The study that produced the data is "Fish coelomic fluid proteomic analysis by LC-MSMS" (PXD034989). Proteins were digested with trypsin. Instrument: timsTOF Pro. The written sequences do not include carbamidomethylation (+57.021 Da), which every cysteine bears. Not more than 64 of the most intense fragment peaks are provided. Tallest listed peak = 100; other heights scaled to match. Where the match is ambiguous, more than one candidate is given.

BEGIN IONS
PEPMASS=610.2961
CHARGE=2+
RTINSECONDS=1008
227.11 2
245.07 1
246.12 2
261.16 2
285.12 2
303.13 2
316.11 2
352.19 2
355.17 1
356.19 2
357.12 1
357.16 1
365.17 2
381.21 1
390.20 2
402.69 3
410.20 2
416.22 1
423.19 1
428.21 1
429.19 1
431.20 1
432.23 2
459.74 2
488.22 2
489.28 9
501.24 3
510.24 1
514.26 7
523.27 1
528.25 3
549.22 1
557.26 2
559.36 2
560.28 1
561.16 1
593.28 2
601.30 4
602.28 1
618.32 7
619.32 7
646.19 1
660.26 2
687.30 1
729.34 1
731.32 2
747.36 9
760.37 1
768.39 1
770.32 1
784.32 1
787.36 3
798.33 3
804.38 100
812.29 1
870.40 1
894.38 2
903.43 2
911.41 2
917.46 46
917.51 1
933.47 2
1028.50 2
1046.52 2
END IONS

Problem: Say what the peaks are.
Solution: 285.12 = b3-H2O; 303.13 = b3; 365.17 = y6-H2O++; 390.20 = y3; 402.69 = y7++; 416.22 = b4; 428.21 = int(QLGE); 429.19 = int(LGEE); 489.28 = y4; 514.26 = y9-H2O++; 523.27 = y9++; 602.28 = b6; 618.32 = y5; 731.32 = b7; 747.36 = y6; 787.36 = y7-NH3; 804.38 = y7; 917.46 = y8; 1028.50 = y9-NH3

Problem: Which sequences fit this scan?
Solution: SSQLGEEVNTR (confidence 99%)

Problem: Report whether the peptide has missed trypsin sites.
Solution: Missed cleavages: none.

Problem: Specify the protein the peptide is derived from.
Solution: Apolipoprotein A-I-like (LOC113059709, A0A6P6LKE1, Carassius auratus), residues 56 to 66.

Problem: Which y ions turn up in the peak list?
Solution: y3, y4, y5, y6, y7, y8 and y9.

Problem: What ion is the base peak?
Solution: m/z 804.38, ion y7, the last 7 residues (GEEVNTR), charge 1+.